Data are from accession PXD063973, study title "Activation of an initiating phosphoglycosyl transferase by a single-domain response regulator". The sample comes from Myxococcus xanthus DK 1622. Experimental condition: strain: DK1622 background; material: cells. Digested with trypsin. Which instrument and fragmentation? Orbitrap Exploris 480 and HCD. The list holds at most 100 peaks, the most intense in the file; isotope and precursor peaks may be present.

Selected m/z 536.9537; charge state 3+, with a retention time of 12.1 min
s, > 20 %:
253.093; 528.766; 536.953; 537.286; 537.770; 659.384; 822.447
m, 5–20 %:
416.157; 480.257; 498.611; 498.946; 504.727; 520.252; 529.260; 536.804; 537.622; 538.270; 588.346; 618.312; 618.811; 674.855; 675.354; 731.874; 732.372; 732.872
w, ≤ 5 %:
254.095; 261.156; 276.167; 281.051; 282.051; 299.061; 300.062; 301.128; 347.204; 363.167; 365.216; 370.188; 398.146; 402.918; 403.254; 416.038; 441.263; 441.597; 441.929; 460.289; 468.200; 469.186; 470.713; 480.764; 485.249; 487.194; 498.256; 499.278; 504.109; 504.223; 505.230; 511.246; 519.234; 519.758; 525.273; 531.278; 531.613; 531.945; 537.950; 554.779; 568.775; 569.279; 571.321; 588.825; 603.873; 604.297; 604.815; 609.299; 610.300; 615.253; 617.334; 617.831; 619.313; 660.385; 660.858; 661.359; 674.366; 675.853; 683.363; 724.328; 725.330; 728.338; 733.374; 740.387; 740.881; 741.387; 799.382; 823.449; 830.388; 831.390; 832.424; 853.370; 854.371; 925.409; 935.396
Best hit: DGDDRPRQPVVINK
Assignment confidence: 0.90
Precursor error: +0.8 ppm
Intensity explained: 31%
Backbone bonds with an ion: 9 of 13
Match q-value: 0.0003
Source protein: Peptidyl-prolyl cis-trans isomerase (MXAN_3764, Q1D5X7)
Residues whose order the peaks leave open: G2-D3, R5-Q8
Annotated peaks: y2 261.16 | y11+++ 441.26 | y11+++ iso1 441.60 | y11+++ iso2 441.93 | b8++ 470.71 | y13+++ 498.61 | y13+++ iso1 498.95 | y13+++ iso2 499.28 | b9++ 519.23 | precursor-NH3+++ 531.28 | precursor-NH3+++ iso1 531.61 | precursor-NH3+++ iso2 531.95 | precursor+++ 536.95 | precursor+++ iso1 537.29 | precursor+++ iso2 537.62 | b10++ 568.78 | b10++ iso1 569.28 | y10++ 603.87 | b11-H2O++ 609.30 | b11++ 618.31 | b11++ iso1 618.81 | b11++ iso2 619.31 | b12++ 674.86 | b12++ iso1 675.35 | b12++ iso2 675.85 | b13++ 731.87 | b13++ iso1 732.37 | b13++ iso2 732.87 | b13++ iso3 733.37
Probable co-eluting peptide: DHYAQLATR/2 at m/z 537.77, with b2 253.09 | y2 276.17 | y3 347.20 | b3 416.16 | y4 460.29 | b4 487.19 | y5 588.35 | b5 615.25 | y6 659.38 | b6 728.34 | y7 822.45